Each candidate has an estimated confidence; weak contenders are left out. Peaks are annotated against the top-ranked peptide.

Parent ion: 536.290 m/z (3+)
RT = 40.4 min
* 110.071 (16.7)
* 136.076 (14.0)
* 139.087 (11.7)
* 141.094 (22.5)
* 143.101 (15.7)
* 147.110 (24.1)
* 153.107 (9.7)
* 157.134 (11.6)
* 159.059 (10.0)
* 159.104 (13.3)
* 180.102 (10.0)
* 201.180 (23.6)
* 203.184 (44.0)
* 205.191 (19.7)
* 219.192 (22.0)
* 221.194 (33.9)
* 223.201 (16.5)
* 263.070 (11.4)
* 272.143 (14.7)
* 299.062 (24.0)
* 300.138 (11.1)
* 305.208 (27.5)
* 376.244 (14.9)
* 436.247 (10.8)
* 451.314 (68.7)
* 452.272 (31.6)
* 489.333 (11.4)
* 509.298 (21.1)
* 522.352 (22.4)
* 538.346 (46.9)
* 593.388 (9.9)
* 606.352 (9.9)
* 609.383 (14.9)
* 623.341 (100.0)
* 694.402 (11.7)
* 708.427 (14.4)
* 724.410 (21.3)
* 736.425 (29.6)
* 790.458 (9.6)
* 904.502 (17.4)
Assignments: y1+ at 451.314, b2+ at 509.298, y2+ at 538.346, y3+ at 609.383, b3+ at 623.341, a4+ at 708.427, y4+ at 724.410, b4+ at 736.425
Call: (itraq8)-FGNLM(ox)DASK(itraq8)
Reliability: very high, 99%
Modifications: an iTRAQ 8-plex tag on the N-terminus, oxidation on M5 and an iTRAQ 8-plex tag on K9; Formula: C56[13C]14H115N17[15N]2O21S; Matched intensity: 36%; Backbone bonds with an ion: 7 of 8; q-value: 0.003; Observed mass: 1605.848 Da; Peptide ends: one end was not made by the enzyme; Order taken from the database: F1-G2

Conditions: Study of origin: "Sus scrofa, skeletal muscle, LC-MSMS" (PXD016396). The biological material was derived from Sus scrofa domesticus. Sample conditions: run type: fraction series; strain: Duroc x Landrace x Large White crossbred; material: longissimus dorsi skeletal muscle; multiplexed diets: control (1.31% lysine), lysine deficiency (0.83% lysine), lysine rescue, pooled reference; fraction: 14. The protein sample was treated with trypsin for digestion. Instrument: Orbitrap Fusion, HCD.